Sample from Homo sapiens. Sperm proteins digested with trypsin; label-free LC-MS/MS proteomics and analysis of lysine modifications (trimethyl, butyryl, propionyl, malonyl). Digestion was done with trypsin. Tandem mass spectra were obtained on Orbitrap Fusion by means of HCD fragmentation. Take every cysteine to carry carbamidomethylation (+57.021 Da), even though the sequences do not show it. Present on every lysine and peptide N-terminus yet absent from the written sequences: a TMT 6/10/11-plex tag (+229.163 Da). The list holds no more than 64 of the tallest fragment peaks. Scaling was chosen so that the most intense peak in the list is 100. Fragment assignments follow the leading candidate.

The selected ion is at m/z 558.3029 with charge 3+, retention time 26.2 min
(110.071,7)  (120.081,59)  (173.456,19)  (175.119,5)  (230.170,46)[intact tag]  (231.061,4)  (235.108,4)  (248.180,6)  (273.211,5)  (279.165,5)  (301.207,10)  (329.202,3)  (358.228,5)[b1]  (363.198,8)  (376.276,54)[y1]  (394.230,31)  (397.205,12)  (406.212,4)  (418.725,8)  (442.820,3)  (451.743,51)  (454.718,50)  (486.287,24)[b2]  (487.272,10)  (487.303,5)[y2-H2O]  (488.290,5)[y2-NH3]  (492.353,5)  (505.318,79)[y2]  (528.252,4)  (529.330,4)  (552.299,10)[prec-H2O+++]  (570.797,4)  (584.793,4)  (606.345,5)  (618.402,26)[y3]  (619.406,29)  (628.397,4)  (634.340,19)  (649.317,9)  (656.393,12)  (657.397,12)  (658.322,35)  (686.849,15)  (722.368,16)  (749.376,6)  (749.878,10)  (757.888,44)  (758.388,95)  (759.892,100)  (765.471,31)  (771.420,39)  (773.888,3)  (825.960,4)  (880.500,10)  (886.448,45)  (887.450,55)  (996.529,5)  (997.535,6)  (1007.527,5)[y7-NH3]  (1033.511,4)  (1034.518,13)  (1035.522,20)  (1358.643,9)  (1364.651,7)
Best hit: QQYGEGYIEK
Confidence: firm
Modifications: only the fixed ones; Elemental formula: C70[13C]8H119N15[15N]2O23; Precursor error: -0.3 ppm; Bonds covered: 5 of 9; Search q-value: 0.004; From protein: Dehydrogenase/reductase SDR family member 9 (DHRS9, Q9BPW9); Precursor neutral mass: 1671.887 Da; Order taken from the database: Y3-Y7